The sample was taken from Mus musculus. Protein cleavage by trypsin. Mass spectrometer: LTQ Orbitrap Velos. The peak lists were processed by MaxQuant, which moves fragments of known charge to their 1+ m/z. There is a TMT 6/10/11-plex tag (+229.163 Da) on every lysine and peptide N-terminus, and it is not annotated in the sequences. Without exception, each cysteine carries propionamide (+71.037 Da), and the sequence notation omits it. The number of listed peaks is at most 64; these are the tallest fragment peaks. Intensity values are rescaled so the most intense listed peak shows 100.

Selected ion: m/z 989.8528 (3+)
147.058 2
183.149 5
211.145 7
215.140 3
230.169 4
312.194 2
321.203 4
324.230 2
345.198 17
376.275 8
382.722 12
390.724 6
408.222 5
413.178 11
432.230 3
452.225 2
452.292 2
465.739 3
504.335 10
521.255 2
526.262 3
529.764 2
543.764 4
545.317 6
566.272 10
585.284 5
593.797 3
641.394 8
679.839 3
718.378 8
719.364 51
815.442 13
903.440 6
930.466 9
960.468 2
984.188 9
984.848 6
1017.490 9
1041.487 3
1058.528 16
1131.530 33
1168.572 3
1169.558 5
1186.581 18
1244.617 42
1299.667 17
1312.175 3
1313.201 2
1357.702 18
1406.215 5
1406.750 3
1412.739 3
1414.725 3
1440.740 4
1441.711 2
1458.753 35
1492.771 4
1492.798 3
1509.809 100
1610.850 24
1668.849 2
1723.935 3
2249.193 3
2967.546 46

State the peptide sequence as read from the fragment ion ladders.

Precursor record: m/z 989.8528 | charge 3+ | neutral mass 2966.537 Da.

y ions, from the C-terminus, starting at water plus a proton (19.018):
y1 376.275: +357.257 = K(+229.16)
y2 504.335: +128.060 = Q
y3 641.394: +137.059 = H
y4 815.442: +174.048 = C(+71.04)
y5 930.466: +115.024 = D
y6 1058.528: +128.062 = Q
y7 1186.581: +128.053 = Q
y8 1299.667: +113.086 = L/I
y9 1412.739: +113.072 = L/I
y10 1509.809: +97.070 = P
y11 1610.850: +101.041 = T
y12 1723.935: +113.085 = L/I
y? 2249.193: +525.258 = a gap, not read here
Remainder from the last y ion to MH+: 718.35 = a gap, not read here

b series from the N-terminal end, starting value H+ (1.007):
b1 345.198: +344.191 = possibly D, after taking off the terminal +229.16
b2 432.230: +87.032 = S
b3 545.317: +113.087 = L/I
b4 719.364: +174.047 = C(+71.04)
b6 903.440: +184.076 = possibly P + S (order not shown)
b7 960.468: +57.028 = G
b8 1017.490: +57.022 = G
b9 1131.530: +114.040 = N
b10 1244.617: +113.087 = L/I
b11 1357.702: +113.085 = L/I
b12 1458.753: +101.051 = T

Putting the steps together: (344.191 Da)SLC(184.076 Da)GGNLLTPLLQQDCHQK. This is not a full sequence. Each L may be isoleucine.

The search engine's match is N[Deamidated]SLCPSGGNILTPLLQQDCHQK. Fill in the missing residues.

344.191: [TMT6plex]-N[Deamidated], 344.190 by calculation
184.076: PS, 184.085 by calculation
Calculated mass 2966.536 Da; observed 2966.537 Da.

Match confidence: 0.99
Peak assignments: 376.275 y1, 504.335 y2, 641.394 y3, 321.203 y3 2+, 815.442 y4, 408.222 y4 2+, 930.466 y5, 465.739 y5 2+, 1058.528 y6, 529.764 y6 2+, 1186.581 y7, 593.797 y7 2+, 1299.667 y8, 1412.739 y9, 1509.809 y10, 1610.850 y11, 1723.935 y12, 2249.193 y18, 1312.175 y21 2+, 345.198 b1, 432.230 b2, 545.317 b3, 719.364 b4, 903.440 b6, 960.468 b7, 1017.490 b8, 1131.530 b9, 1244.617 b10, 1357.702 b11, 1458.753 b12, 1041.487 y6-NH3, 521.255 y6-NH3 2+, 1168.572 y7-H2O, 1169.558 y7-NH3, 585.284 y7-NH3 2+, 1492.771 y10-NH3, 1440.740 b12-H2O, 1441.711 b12-NH3, 984.188 prec-NH3 3+, 2967.546 prec, 183.149 int. PL-CO, 211.145 int. PL, 215.140 int. LT, 312.194 int. LTP, 324.230 int. PLL, 413.178 int. PSGGN, 526.262 int. PSGGNI, 230.169 cleaved tag